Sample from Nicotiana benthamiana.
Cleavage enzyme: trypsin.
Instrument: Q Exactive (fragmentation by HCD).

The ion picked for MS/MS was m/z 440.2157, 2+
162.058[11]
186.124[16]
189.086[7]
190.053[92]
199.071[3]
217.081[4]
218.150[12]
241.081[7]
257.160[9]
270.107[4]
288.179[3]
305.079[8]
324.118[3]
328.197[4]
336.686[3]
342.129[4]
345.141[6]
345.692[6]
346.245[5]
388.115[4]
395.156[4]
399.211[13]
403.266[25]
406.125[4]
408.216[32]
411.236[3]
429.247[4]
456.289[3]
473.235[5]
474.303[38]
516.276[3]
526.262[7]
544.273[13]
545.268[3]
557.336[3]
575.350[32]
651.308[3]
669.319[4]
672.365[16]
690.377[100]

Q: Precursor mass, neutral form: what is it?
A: 878.417 Da = 2 × (m/z − 1.00728).

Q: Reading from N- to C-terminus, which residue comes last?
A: Residue: lysine (K).

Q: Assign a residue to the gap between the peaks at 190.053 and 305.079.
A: The two peaks differ by 115.026; this matches aspartate (D), residue mass 115.027.

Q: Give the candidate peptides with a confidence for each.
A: [+42.0106]-M[+15.9949]DTAGKAK, 0.99

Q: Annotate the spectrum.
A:
- a(1), 162.058
- GK internal, 186.124
- DT-CO internal, 189.086
- b(1), 190.053
- DT-H2O internal, 199.071
- DT internal, 217.081
- y(2), 218.150
- b(2)-CH4SO, 241.081
- AGK internal, 257.160
- y(6)++, 288.179
- b(2), 305.079
- AGKA internal, 328.197
- y(7)-H2O++, 336.686
- b(3)-CH4SO, 342.129
- DTAG internal, 345.141
- y(7)++, 345.692
- y(3), 346.245
- b(3)-H2O, 388.115
- y(4), 403.266
- b(3), 406.125
- parent-CH4SO++, 408.216
- y(5), 474.303
- y(6)-H2O, 557.336
- y(6), 575.350
- b(7)-CH4SO, 669.319
- y(7)-H2O, 672.365
- y(7), 690.377